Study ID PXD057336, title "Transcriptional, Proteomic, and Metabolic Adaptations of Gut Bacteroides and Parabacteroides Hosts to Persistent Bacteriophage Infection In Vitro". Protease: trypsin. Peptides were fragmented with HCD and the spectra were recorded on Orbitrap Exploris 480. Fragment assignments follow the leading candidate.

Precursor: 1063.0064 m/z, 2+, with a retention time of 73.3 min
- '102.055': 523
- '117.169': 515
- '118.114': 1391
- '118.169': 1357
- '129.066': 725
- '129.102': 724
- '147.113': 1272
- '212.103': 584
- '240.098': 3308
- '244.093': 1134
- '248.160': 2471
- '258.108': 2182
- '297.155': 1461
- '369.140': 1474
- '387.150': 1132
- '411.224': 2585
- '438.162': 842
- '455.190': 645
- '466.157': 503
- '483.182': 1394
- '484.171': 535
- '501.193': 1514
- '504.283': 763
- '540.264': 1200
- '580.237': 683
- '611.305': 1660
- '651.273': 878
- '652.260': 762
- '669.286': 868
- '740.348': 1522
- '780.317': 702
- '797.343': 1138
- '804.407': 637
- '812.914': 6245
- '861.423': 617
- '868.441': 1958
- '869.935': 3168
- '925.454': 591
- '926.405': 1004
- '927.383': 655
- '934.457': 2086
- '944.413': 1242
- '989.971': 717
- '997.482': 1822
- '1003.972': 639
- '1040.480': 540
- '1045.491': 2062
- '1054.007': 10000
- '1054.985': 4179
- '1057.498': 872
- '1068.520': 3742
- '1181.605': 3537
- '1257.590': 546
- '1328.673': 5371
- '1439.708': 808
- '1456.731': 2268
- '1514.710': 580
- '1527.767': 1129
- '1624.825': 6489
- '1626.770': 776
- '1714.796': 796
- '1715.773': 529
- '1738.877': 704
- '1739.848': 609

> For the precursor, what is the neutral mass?
2123.998 Da, the result of (m/z minus 1.00728) times 2.

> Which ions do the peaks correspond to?
y1 +K at 147.11 | y2 +T at 248.16 | y3 +Y at 411.22 | y4 +E at 540.26 | y5 +A at 611.31 | y6 +E at 740.35 | y7 +K at 868.44 | y8 +E at 997.48 | y9 +A at 1068.52 | y10 +L at 1181.61 | y11 +F at 1328.67 | y12 +Q at 1456.73 | y13 +A at 1527.77 | y14 +P at 1624.83 | y14^2 at 812.91 | y15 +N at 1738.88 | y15^2 at 869.94 | y16^2 +E at 934.46 | b2 +EQ at 258.11 | b3 +E at 387.15 | b4 +N at 501.19 | b6 +PA at 669.29 | b7 +Q at 797.34 | b8 +F at 944.41 | b9 +L at 1057.50 | b13 at 1514.71 | b15 +AE at 1714.80 | y1-H2O at 129.10 | y12-NH3 at 1439.71 | y14-NH3^2 at 804.41 | y15-NH3^2 at 861.42 | y16-H2O^2 at 925.45 | b2-H2O at 240.10 | b3-H2O at 369.14 | b4-H2O at 483.18 | b4-NH3 at 484.17 | b5-H2O at 580.24 | b6-H2O at 651.27 | b6-NH3 at 652.26 | b7-NH3 at 780.32 | b8-H2O at 926.41 | b8-NH3 at 927.38 | a1 at 102.06 | prec-H2O^2 at 1054.01 | internal-NP at 212.10 | internal-EN at 244.09 | internal-PAQ at 297.16

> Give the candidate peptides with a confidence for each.
EQENPAQFLAEKEAEYTK 99%

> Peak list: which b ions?
b2, b3, b4, b6, b7, b8, b9, b13 and b15.